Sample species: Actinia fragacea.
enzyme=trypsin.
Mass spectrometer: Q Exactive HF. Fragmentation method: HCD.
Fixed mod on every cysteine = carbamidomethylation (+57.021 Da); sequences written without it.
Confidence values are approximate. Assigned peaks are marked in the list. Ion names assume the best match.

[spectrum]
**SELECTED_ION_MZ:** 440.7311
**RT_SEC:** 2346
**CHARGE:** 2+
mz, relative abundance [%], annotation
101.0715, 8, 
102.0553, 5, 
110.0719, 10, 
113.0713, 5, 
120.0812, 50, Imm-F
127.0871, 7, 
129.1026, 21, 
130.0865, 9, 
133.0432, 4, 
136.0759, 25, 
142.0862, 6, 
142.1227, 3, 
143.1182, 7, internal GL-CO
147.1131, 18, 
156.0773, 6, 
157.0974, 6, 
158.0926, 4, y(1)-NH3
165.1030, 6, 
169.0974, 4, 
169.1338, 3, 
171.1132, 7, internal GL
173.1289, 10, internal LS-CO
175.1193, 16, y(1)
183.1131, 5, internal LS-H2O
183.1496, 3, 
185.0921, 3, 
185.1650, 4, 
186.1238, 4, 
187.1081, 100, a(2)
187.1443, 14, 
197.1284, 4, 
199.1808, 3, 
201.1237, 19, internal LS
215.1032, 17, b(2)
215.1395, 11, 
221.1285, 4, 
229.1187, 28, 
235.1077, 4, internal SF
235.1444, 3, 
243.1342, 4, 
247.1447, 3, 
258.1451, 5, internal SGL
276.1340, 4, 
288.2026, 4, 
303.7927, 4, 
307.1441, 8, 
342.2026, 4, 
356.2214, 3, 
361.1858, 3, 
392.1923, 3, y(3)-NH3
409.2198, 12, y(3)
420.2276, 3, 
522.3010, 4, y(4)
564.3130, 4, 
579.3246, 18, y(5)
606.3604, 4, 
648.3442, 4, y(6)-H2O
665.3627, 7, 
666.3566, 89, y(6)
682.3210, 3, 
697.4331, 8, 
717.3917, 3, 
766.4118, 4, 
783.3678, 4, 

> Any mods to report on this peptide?
Modifications to report: none.

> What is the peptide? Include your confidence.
{"DVSGLSFR": "secure"}

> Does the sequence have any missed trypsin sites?
None present.

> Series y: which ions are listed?
y1, y3, y4, y5 and y6.